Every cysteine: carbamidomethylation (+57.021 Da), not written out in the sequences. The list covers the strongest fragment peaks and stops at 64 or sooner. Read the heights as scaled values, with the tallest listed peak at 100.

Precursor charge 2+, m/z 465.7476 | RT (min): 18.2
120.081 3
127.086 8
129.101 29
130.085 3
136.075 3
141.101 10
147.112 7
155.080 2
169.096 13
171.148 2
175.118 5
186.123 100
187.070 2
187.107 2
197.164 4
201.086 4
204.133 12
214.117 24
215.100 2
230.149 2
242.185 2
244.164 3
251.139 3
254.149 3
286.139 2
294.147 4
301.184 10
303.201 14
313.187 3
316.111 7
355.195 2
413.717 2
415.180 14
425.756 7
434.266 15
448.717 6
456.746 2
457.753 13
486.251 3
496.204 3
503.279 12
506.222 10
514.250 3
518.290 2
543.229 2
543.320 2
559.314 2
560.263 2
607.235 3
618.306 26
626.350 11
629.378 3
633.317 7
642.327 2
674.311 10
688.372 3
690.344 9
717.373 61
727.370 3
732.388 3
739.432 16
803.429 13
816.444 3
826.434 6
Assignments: [(129.10, "y1-H2O+"), (130.09, "y1-NH3+"), (147.11, "y1+"), (186.12, "a2+"), (187.07, "DA internal"), (187.11, "y2-NH3+"), (201.09, "AE internal"), (204.13, "y2+"), (214.12, "b2+"), (215.10, "VD internal"), (286.14, "VDA internal"), (303.20, "y3+"), (313.19, "b3+"), (316.11, "DAE internal"), (415.18, "VDAE internal"), (456.75, "prec-H2O++"), (486.25, "y5-NH3+"), (503.28, "y5+"), (618.31, "y6+"), (717.37, "y7+"), (816.44, "y8+")]
Best hit: NVVDAEVGK
ID confidence: very strong
PTMs: none; Formula: C39H67N11O15; Calculated monoisotopic mass: 929.4818 Da; Precursor mass error: -1.2 ppm; Intensity explained: 58%; Bonds covered: 7 of 8; Order taken from the database: A5-E6

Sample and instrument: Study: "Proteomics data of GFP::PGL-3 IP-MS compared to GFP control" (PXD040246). organism=Caenorhabditis elegans. Recorded for this sample: material: embryos; treatment: heat stress (26 °C); extract: GFP-Trap immunoprecipitation. enzyme=trypsin. How were the spectra acquired? On Orbitrap Exploris 480, using HCD.